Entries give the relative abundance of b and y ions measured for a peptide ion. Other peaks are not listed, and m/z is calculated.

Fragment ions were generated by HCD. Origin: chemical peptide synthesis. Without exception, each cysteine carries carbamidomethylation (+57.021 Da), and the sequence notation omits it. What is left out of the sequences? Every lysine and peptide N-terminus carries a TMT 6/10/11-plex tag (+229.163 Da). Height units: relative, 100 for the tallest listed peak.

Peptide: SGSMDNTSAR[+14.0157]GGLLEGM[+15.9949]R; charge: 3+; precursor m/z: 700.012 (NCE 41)
175.119 : 75 y1
317.202 : 22 b1
374.224 : 13 b2
379.176 : 8 y3
461.256 : 39 b3
592.296 : 32 b4
625.803 : 7 b10^2
654.314 : 7 b11^2
682.825 : 14 b12^2
707.323 : 100 b5
739.367 : 40 b13^2
795.909 : 24 b14^2
821.366 : 31 b6
848.429 : 5 y8
860.430 : 32 b15^2
888.941 : 23 b16^2
922.414 : 14 b7
962.459 : 4 b17^2
1009.446 : 13 b8
1080.483 : 10 b9

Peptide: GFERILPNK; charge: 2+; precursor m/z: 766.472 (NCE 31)
287.192 : 9 b1
376.276 : 38 y1
434.260 : 7 b2
473.290 : 6 b6^2
485.324 : 63 y6^2
490.319 : 5 y2
549.845 : 3 y7^2
563.303 : 20 b3
578.837 : 8 b8^2
587.371 : 100 y3
623.379 : 3 y8^2
700.456 : 29 y4
719.404 : 29 b4
813.540 : 28 y5
832.488 : 11 b5
945.572 : 50 b6
969.641 : 16 y6
1098.683 : 3 y7
1156.668 : 22 b8
1245.752 : 3 y8

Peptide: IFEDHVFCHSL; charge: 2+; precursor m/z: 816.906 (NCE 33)
110.071 : 51 immonium H
343.254 : 23 b1
356.193 : 33 y3
436.229 : 82 b5^2
485.763 : 44 b6^2
490.323 : 8 b2
516.224 : 15 y4
559.298 : 24 b7^2
619.365 : 13 b3
639.313 : 27 b8^2
663.292 : 12 y5
707.842 : 14 b9^2
734.392 : 100 b4
751.358 : 15 b10^2
762.360 : 5 y6
871.451 : 78 b5
899.419 : 9 y7
970.520 : 42 b6
1117.588 : 28 b7
1143.489 : 1 y9
1277.619 : 15 b8
1290.557 : 4 y10

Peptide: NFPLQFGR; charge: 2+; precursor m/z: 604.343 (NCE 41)
175.119 : 39 y1
232.140 : 11 y2
344.213 : 71 b1
379.209 : 12 y3
491.282 : 100 b2
507.267 : 8 y4
588.334 : 13 b3
620.352 : 6 y5
701.418 : 38 b4
717.404 : 42 y6
829.477 : 19 b5
864.473 : 19 y7
976.545 : 2 b6

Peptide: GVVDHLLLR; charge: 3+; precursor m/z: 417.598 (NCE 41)
175.119 : 60 y1
287.192 : 35 b1
288.203 : 17 y2
326.219 : 4 y5^2
369.211 : 11 b5^2
386.260 : 60 b2
401.287 : 39 y3
485.328 : 24 b3
514.371 : 40 y4
600.355 : 100 b4
651.430 : 11 y5
737.414 : 4 b5
766.457 : 4 y6

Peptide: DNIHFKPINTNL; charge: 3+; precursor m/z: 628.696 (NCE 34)
132.102 : 3 y1
246.145 : 4 y2
345.197 : 8 b1
347.193 : 1 y3
355.195 : 28 b4^2
428.729 : 7 b5^2
459.240 : 13 b2
461.235 : 1 y4
572.324 : 35 b3
574.320 : 2 y5
607.358 : 100 b6^2
655.885 : 3 b7^2
656.882 : 2 y9^2
671.372 : 6 y6
709.383 : 10 b4
712.427 : 7 b8^2
713.424 : 1 y10^2
769.448 : 9 b9^2
770.446 : 2 y11^2
819.972 : 1 b10^2
856.451 : 4 b5
876.994 : 4 b11^2
1028.630 : 3 y7
1175.699 : 2 y8